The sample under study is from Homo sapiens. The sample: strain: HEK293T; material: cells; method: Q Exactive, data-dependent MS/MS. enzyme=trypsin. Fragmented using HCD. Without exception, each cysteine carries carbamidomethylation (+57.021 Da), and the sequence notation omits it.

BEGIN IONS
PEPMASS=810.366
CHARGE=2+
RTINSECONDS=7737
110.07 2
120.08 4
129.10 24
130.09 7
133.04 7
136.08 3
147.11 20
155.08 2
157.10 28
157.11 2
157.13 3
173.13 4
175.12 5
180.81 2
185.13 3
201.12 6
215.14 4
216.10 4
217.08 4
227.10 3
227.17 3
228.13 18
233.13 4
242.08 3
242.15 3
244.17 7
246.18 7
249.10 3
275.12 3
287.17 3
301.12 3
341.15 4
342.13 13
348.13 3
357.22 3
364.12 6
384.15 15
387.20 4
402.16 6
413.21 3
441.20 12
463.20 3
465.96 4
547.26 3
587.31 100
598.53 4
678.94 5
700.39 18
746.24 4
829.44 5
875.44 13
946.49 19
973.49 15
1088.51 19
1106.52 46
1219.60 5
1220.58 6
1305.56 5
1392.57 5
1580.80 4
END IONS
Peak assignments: 147.11 y1 | 246.18 y2 | 587.31 y5 | 700.39 y6 | 829.44 y7 | 973.49 y9 | 1088.51 y10 | 1305.56 y12 | 157.10 b1 | 228.13 b2 | 130.09 y1-NH3 | 357.22 y3-H2O | 129.10 a1 | 287.17 a3 | 216.10 internal ASG | 217.08 internal SE | 342.13 internal PDE | 441.20 internal PDEV | 133.04 imm. C(cam)
Top hit: (carb)-LASGCDGSEIPDEVK
Match probability: 99%
Molecular formula: C65H106N18O28S
Theoretical neutral mass: 1618.7145 Da
Cleavages seen: 10 of 14
Source protein: STE20/SPS1-related proline-alanine-rich protein kinase (STK39, Q9UEW8)
Protein positions: 521-535
Species: Homo sapiens
Observed mass: 1618.717 Da
Stretches of unproven order: G4-C5, G7-S8, P11-E13